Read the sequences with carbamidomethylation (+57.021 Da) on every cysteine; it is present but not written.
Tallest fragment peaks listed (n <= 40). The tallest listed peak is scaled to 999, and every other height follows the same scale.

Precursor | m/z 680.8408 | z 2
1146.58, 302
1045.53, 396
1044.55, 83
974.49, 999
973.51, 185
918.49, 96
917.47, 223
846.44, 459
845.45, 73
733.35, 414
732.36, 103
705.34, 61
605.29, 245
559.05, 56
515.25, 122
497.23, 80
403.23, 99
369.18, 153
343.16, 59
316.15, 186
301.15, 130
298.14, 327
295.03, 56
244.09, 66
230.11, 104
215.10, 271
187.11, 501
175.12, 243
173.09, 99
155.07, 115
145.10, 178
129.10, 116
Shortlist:
- DVTAGAIQSDLN[Deamidated]R (near certain)
Theoretical neutral mass: 1359.6630 Da
Precursor error: +3.0 ppm
Stretches of unproven order: D1-V2, S9-D10, L11-N12
Peak annotations:
974.49 → y9
187.11 → a2
846.44 → y7
733.35 → y6
1045.53 → y10
298.14 → b3-H2O
1146.58 → y11
215.10 → b2
605.29 → y5
175.12 → y1
917.47 → y8
316.15 → b3
145.10 → int TA-CO
369.18 → b4-H2O
301.15 → int TAGA
515.25 → b6
230.11 → int TAG
173.09 → int TA
403.23 → y3
497.23 → b6-H2O

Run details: Proteins were digested with trypsin. The fragmentation method was HCD, and the measurements were made on LTQ Orbitrap Elite.